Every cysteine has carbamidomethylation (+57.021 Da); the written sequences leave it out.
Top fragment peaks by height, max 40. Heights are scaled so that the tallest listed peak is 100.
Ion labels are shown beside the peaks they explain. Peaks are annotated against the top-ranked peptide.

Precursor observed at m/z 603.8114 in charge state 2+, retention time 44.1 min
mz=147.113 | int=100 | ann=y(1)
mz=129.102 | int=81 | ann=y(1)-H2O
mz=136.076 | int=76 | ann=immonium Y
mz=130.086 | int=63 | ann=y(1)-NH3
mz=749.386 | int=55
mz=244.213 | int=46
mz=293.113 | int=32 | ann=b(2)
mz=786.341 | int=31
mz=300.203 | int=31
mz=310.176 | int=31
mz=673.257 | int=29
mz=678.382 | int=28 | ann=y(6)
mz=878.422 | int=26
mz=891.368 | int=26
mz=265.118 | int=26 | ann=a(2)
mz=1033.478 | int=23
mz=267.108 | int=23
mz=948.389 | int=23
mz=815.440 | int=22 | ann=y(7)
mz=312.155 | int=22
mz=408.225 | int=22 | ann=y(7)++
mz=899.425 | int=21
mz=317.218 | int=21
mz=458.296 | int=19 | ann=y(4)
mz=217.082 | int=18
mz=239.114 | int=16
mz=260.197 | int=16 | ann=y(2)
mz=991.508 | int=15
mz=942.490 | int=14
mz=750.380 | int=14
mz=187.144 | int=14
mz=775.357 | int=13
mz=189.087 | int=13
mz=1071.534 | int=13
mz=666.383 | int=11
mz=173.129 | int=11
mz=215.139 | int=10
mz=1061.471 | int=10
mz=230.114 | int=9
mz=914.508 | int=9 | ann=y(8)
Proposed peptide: YEVHGYPTLK (0.99)
Molecular formula: C57H83N13O16; Calculated monoisotopic mass: 1205.6081 Da; Explained intensity: 46%; Backbone bonds with an ion: 6 of 9; Source protein: protein disulfide-isomerase (EHI_071590, C4MB38); Protein's organism: Entamoeba histolytica; Measured neutral mass: 1205.608 Da
Probably mixed in: HEYNELLYK, 2+, precursor 604.80. Ions: b(2) 267.108, y(2) 310.176, b(5) 673.257, b(6) 786.341, b(7) 899.425, y(7) 942.490, y(8) 1071.534

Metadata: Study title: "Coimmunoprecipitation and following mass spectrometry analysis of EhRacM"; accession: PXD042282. The sample material stems from Entamoeba histolytica HM-1:IMSS. Sample conditions: strain: HM-1:IMSS; material: trophozoites; genotype: empty vector (pEhEx-HA mock); treatment: DSP crosslinking; medium: BIS medium; extract: anti-HA co-immunoprecipitation eluate. Proteins were proteolysed with trypsin. For these measurements the instrument was Orbitrap Fusion Lumos.